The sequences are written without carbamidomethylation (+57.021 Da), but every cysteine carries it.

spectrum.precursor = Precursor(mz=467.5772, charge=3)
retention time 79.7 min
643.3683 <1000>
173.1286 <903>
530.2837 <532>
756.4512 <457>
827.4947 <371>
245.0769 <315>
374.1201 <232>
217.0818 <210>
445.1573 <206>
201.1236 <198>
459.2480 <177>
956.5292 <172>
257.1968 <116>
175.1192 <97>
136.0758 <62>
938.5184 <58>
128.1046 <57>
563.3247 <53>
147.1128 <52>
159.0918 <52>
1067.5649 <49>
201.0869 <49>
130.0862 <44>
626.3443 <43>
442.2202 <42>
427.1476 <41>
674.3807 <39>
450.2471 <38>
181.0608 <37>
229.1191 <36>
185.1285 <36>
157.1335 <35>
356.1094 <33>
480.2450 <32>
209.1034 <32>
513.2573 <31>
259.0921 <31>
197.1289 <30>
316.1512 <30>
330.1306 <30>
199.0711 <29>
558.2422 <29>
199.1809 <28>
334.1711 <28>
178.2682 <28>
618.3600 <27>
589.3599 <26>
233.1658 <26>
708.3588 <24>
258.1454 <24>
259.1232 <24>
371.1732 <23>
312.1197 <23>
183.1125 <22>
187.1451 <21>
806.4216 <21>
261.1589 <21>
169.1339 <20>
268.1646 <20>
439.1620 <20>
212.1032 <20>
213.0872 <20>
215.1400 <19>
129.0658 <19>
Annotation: y1 at 175.12 | y3 at 459.25 | y4 at 530.28 | y5 at 643.37 | y6 at 756.45 | y7 at 827.49 | y8 at 956.53 | b2 at 201.12 | b3 at 316.15 | y3-NH3 at 442.22 | y4-NH3 at 513.26 | y5-NH3 at 626.34 | y8-H2O at 938.52 | y9-H2O at 1067.56 | b2-H2O at 183.11 | a2 at 173.13 | int AI-CO at 157.13 | int AI at 185.13 | int EA at 201.09 | int AH at 209.10 | int DE-CO at 217.08 | int LD at 229.12 | int DE at 245.08 | int EE at 259.09 | int EEA-H2O at 312.12 | int EEA at 330.13 | int DEE-H2O at 356.11 | int DEE at 374.12 | int DEEA at 445.16
Possible peptides: {"SLDEEAIIAHFR": "99%"}
Modifications: none | Formula: C62H97N17O20 | Monoisotopic mass: 1399.7096 Da | Mass error: +0.1 ppm | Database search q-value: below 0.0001 | Source protein: 4-hydroxy-2-oxoglutarate aldolase, mitochondrial (g.14537, A0A1B6F1Z0) | Position in protein: 125-136 | Neutral mass: 1399.710 Da | Order taken from the database: S1-L2, H10-F11

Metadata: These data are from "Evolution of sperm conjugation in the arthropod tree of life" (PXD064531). Recorded for this sample: organism: Cuerna striata; material: spermatostyles (pooled from several males); extract: SDS-PAGE gel slice, in-gel tryptic digest; fraction: gel slice 4. Proteins were cut into peptides with trypsin. The mass spectrometer used for acquisition was Orbitrap Fusion Lumos.